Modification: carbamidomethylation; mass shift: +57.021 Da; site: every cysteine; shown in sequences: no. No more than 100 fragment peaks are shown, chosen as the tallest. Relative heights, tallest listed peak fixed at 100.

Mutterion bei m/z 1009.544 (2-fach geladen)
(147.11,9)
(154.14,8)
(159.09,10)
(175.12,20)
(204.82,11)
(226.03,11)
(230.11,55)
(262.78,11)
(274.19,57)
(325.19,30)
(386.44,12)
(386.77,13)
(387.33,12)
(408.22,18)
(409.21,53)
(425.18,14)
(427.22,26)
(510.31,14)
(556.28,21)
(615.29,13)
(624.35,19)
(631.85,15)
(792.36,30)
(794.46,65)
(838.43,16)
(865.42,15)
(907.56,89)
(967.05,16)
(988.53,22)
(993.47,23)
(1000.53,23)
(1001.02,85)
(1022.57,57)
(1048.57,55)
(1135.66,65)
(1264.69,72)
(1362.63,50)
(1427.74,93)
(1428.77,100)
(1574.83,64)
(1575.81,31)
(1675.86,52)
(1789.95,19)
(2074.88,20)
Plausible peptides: {"QTLTFYELDLGLNHVVR": 0.99}
Formula: C92H144N24O27 | Calculated mass: 2017.0633 Da | Protein: Splicing factor 3B subunit 3 (SF3B3, Q15393) | Residues: 206-222 | Stretches of unproven order: Q1-T2, G11-L12, H14-V15
Ions assigned: 175.12 -> y1; 230.11 -> b2; 274.19 -> y2; 325.19 -> b3-H2O; 427.22 -> b4-NH3; 510.31 -> y4; 624.35 -> y5; 794.46 -> y7; 838.43 -> y14++; 865.42 -> b7-H2O; 907.56 -> y8; 1000.53 -> parent-H2O++; 1001.02 -> parent-NH3++; 1022.57 -> y9; 1135.66 -> y10; 1264.69 -> y11; 1427.74 -> y12; 1574.83 -> y13; 1675.86 -> y14

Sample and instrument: Taxonomy: Homo sapiens. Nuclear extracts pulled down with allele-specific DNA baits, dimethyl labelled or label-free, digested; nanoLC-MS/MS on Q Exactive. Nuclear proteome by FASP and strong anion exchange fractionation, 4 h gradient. Recorded for this sample: strain: LoVo. Method used for fragmentation: HCD.